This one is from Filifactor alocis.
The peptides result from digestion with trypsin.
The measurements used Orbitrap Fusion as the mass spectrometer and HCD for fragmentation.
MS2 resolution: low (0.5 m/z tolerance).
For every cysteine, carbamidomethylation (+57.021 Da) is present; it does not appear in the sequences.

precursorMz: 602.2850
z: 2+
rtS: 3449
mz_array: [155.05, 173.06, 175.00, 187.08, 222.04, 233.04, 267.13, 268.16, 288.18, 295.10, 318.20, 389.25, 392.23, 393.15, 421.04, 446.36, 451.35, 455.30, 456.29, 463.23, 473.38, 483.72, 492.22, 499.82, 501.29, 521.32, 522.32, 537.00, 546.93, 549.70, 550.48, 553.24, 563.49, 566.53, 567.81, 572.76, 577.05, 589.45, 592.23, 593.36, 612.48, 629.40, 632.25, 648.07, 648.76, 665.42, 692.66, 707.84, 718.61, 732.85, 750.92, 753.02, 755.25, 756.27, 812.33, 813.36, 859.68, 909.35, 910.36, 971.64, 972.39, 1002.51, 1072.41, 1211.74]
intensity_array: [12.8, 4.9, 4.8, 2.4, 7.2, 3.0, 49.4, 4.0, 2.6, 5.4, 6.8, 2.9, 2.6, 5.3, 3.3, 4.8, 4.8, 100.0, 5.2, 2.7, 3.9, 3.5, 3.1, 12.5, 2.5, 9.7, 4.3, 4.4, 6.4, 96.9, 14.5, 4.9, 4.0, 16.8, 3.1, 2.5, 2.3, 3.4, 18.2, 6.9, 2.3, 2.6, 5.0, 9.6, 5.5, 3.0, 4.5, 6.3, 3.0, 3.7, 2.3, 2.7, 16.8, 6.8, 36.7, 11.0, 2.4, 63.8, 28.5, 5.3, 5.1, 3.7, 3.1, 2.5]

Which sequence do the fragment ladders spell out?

The precursor m/z of 602.2850 at charge 2+ translates to a neutral mass of 1202.555 Da.

Reading from the C-terminal end, the y series starts at water plus a proton (19.018):
y1 175.00: +155.98 = R
y3 393.15: +218.15 = perhaps A + F, or A + M(+15.99), or M + S (order unknown)
y4 521.32: +128.17 = K/Q
y5 592.23: +70.91 = A
y6 755.25: +163.02 = Y
y7 812.33: +57.08 = G
y8 909.35: +97.02 = P
y9 1072.41: +163.06 = Y
What remains between the final y ion and the whole peptide (MH+)? 131.15 = M

Reading the b ions from the N-terminus, with a proton (1.007) as the start:
b2 295.10: +294.09 = perhaps F + F, or F + M(+15.99), or M + Y, or M(+15.99) + M(+15.99) (order unknown)
b3 392.23: +97.13 = P

What the steps support is MYPGYA(K/Q)[218.15]R; they leave the rest open.

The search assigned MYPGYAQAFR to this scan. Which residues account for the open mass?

The gap of 218.15 is AF, calculated 218.106.
Whole peptide: calculated 1202.554 Da, measured 1202.555.

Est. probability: 0.99
Assignments: y(8)++ (455.30); y(8) (909.35); a(2) (267.13); y(7) (812.33); y(8) isotope (910.36); y(5) (592.23); y(6) (755.25); y(7) isotope (813.36); y(4) (521.32); y(6) isotope (756.27); b(2) (295.10); y(3) (393.15); y(1) (175.00); y(4) isotope (522.32); a(4) (421.04); y(9) (1072.41); b(3) (392.23)